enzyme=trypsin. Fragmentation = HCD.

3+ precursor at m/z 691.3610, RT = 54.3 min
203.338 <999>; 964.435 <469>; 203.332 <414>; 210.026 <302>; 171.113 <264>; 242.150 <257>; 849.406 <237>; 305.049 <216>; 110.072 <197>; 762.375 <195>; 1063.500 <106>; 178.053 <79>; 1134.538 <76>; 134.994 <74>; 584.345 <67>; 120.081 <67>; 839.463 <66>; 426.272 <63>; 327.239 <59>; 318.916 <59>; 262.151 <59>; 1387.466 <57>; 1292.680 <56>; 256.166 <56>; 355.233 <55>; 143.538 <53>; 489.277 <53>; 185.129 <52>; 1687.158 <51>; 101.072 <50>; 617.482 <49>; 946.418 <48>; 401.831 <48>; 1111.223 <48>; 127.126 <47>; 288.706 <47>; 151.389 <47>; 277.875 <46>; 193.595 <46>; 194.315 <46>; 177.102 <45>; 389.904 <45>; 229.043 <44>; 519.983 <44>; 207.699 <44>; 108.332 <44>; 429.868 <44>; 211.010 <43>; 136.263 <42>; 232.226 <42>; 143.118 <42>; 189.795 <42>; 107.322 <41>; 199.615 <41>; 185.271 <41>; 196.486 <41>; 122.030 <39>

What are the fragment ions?
262.151 y2+ +SR, 489.277 y4+ +LN, 762.375 y7+ +GSE, 849.406 y8+ +S, 964.435 y9+ +D, 1063.500 y10+ +V, 1134.538 y11+ +A, 171.113 b2+ +VA, 242.150 b3+ +A, 355.233 b4+ +L, 426.272 b5+ +A, 584.345 b7+ +AS, 839.463 b10+ +PAS, 946.418 y9-H2O+, 1292.680 b15-H2O+, 143.118 a2+, 327.239 a4+, 256.166 int(AAL)

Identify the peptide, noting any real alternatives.
1. VAALAASPASVAVDSGSELNSR (99%)